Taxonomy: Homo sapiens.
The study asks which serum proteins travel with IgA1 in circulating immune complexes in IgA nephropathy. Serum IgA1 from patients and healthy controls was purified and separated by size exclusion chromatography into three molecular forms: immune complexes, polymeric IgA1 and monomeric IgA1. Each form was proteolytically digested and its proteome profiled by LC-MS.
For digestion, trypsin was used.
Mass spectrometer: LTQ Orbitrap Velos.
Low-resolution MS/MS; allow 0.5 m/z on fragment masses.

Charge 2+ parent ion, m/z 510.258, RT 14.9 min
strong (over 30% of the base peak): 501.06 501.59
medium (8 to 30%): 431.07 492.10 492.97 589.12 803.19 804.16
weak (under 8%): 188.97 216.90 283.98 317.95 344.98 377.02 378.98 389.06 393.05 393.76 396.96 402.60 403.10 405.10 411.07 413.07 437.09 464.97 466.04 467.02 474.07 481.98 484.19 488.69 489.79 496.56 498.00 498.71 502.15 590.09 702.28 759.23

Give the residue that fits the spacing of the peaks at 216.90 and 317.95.
The gap comes to 101.05. The residue that fits is threonine (T), residue mass 101.05.

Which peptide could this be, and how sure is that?
  ICTLPDTEK 95%

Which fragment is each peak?
p-H2O 2+ 501.06, y5 589.12, y7 803.19, y4 492.10, b4 431.07, y7 iso1 804.16, b2 216.90, y5 iso1 590.09, b4-H2O 413.07, y6 702.28, b3 317.95, a4 403.10, a2 188.97, y3 377.02, y4-H2O 474.07